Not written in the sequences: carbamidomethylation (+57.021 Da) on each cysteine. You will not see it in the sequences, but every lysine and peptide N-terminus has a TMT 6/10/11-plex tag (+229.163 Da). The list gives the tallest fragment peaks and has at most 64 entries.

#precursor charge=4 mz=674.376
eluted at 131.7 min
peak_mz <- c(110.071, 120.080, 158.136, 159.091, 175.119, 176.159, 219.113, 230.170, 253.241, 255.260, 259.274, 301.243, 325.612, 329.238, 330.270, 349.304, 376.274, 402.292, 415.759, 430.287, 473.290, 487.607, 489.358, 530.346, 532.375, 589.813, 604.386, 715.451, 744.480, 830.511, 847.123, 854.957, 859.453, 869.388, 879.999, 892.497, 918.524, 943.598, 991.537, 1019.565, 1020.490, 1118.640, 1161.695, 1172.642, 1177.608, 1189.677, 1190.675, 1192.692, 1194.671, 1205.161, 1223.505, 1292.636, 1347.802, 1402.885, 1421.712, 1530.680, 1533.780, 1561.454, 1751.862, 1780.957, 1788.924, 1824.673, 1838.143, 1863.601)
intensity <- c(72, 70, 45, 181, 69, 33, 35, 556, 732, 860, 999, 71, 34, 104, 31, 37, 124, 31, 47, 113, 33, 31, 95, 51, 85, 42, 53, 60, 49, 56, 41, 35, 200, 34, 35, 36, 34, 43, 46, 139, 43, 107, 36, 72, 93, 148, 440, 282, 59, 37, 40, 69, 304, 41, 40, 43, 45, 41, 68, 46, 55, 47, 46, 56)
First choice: QKDIFALQDWSQEDKR
How sure: very likely
Modifications: only the fixed ones | Elemental formula: C112[13C]12H195N28[15N]3O35 | Protein: Succinate--CoA ligase [ADP-forming] subunit beta, mitochondrial (MGAL_10B061959, A0A8B6DSZ3) | Position in protein: 305-320 | Observed mass: 2693.475 Da | Residues whose order the peaks leave open: Q1-D3, F5-A6, L7-Q8, S11-D14
Peak identities: intact tag at 230.170, Imm-W at 159.091, y7 at 1177.608, y2 at 532.375, Imm-F at 120.080, y8 at 1292.636, y1 at 175.119, y12 at 1751.862, b3 at 830.511, b3++ at 415.759, y6 at 991.537, y10 at 1533.780, b4 at 943.598, b6 at 1161.695
Likely also present: VTWQDLK, charge 2, m/z 674.41; its peaks: y1 at 376.274, b2 at 430.287, y2 at 489.358, y3 at 604.386, b5 at 859.453, y5 at 918.524, y6 at 1019.565

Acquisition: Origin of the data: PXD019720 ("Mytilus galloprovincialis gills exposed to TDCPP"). The sample was taken from Mytilus galloprovincialis. Recorded for this sample: run type: fraction series; material: gills; mixed conditions: control, solvent control (acetone) and TDCPP 10 µg/L at 7 and 28 days; extract: high pH reversed-phase peptide fraction; fraction: fraction 6. Proteolysis: trypsin. The experiment used LTQ Orbitrap Elite as its mass spectrometer.